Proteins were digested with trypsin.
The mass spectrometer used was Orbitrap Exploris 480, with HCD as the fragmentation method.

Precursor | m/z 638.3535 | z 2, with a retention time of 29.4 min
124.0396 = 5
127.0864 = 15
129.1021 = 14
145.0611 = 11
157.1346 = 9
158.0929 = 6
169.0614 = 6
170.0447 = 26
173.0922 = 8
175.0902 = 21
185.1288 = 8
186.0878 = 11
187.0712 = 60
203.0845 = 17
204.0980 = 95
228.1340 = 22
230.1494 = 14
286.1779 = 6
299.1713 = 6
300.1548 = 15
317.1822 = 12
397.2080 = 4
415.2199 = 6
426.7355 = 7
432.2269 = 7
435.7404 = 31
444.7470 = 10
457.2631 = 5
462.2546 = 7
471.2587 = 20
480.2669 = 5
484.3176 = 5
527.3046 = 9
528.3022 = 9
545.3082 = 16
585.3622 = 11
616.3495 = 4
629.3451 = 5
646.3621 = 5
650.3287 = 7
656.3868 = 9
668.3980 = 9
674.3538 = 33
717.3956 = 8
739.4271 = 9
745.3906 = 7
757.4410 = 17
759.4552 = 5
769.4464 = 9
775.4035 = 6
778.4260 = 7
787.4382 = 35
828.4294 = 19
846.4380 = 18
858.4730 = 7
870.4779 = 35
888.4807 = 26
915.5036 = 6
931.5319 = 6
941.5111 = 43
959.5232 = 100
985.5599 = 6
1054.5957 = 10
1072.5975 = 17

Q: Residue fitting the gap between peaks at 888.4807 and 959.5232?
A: The gap comes to 71.0425. The residue that fits is alanine (A), residue mass 71.0371.

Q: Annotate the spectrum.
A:
b9: 959.5232
y2: 204.0980
y2-17: 187.0712
b9-18: 941.5111
b8-18: 870.4779
b7: 787.4382
b6: 674.3538
b8-18(2+): 435.7404
b8: 888.4807
int(IN): 228.1340
a2: 175.0902
y5-18: 471.2587
b2: 203.0845
b10: 1072.5975
b5: 545.3082
y3-17: 300.1548
int(TK): 230.1494
y3: 317.1822
y2-18: 186.0878
b10-18: 1054.5957
b8(2+): 444.7470
b5-18: 527.3046
int(AI-28): 157.1346
int(AI): 185.1288
int(TA): 173.0922
b4: 432.2269
int(ITA): 286.1779
int(EITA): 415.2199
a9: 931.5319
y3-18: 299.1713
int(LEIT): 457.2631
prec-18(2+): 629.3451
b9(2+): 480.2669
a6: 646.3621

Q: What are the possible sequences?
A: AMTKLEITAINA (0.99)

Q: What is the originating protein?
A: Large ribosomal subunit protein bL21 (rplU, B2UNV2), residues 94 to 105.

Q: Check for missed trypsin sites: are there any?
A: 1: after K4.

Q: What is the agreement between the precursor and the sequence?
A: The m/z calculates to 638.3525, so the error is +1.6 ppm.

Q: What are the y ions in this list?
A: y2 and y3.